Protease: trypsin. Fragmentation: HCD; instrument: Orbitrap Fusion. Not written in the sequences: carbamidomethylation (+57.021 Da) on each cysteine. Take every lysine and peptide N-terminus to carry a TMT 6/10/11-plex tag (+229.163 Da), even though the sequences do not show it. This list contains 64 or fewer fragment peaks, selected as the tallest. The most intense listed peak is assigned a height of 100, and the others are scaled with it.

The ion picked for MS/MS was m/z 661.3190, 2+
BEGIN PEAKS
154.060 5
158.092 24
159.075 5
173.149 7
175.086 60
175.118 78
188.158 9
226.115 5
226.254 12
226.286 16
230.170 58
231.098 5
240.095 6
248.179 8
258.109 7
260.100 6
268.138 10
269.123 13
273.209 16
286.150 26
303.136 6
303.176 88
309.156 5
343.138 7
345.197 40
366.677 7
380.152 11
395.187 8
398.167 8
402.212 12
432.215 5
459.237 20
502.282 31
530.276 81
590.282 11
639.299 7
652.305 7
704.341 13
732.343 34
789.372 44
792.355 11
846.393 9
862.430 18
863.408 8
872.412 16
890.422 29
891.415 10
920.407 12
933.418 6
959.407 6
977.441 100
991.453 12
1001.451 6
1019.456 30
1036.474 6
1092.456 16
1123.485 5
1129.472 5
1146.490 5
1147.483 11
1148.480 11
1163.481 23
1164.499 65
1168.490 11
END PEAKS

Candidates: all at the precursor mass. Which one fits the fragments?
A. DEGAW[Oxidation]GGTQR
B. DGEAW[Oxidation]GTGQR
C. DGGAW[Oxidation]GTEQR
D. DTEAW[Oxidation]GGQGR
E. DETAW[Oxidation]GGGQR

C (DGGAW[Oxidation]GTEQR). How many b and y ions does each candidate match? 5 for A, 7 for B, 16 for C, 3 for D and 5 for E.

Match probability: 90%
Identified fragments:
158.092 y1-NH3
159.075 int. GT
175.118 y1
230.170 whole tag
231.098 int. TE
240.095 int. EQ-H2O
258.109 int. EQ
260.100 int. W[Oxidation]G
286.150 y2-NH3
303.176 y2
345.197 b1
402.212 b2
432.215 y3
459.237 b3
502.282 a4
530.276 b4
590.282 y5
652.305 p-H2O++
732.343 b5
789.372 b6
792.355 y6
863.408 y7
872.412 b7-H2O
890.422 b7
920.407 y8
977.441 y9
1001.451 b8-H2O
1019.456 b8